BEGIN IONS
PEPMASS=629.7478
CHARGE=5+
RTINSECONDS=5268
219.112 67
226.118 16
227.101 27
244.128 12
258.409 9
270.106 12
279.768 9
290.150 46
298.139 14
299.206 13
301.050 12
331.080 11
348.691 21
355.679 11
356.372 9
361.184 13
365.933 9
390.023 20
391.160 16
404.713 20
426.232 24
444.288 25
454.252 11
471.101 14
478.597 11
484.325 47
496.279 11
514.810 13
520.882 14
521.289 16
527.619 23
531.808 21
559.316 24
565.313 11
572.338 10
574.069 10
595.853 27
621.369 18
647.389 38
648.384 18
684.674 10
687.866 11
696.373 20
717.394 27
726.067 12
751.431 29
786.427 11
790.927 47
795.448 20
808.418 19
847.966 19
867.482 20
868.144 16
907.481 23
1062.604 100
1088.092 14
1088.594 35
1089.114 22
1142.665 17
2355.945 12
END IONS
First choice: AFAAALPEAKPGDLVLFGADKPAVVHDVLGR, probable
Mods: none | Precursor error: -3.3 ppm | Cleavages seen: 14 of 30 | Neutral mass: 3143.703 Da
Peak identities: 219.112 is b2, 227.101 is internal PE, 244.128 is internal DK, 270.106 is internal PGD, 290.150 is b3, 298.139 is internal PEA, 348.691 is y6^2, 361.184 is b4, 391.160 is internal FGAD, 426.232 is internal PEAK, 444.288 is y4, 478.597 is y14^3, 527.619 is y15^3, 531.808 is y10^2, 559.316 is y5, 565.313 is y16^3, 595.853 is y11^2, 696.373 is y6, 717.394 is y14^2, 790.927 is y15^2, 795.448 is y7, 847.966 is b17-NH3^2, 867.482 is y25^3, 1062.604 is y10, 1088.092 is y21^2

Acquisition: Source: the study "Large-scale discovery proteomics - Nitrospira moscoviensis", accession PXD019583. Material from Nitrospira moscoviensis was analysed. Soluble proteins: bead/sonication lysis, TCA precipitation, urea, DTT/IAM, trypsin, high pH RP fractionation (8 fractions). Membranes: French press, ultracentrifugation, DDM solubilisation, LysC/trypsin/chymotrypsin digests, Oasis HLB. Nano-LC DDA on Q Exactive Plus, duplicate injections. Sample details: run type: fraction series; strain: M-1; genome: NZ_CP011801.1; material: cells; medium: NOB mineral salts medium with nitrite; setting: membrane bioreactor, steady state; extract: soluble protein fraction, high pH reversed-phase fractionated; fraction: high pH fraction 7. Enzyme: trypsin.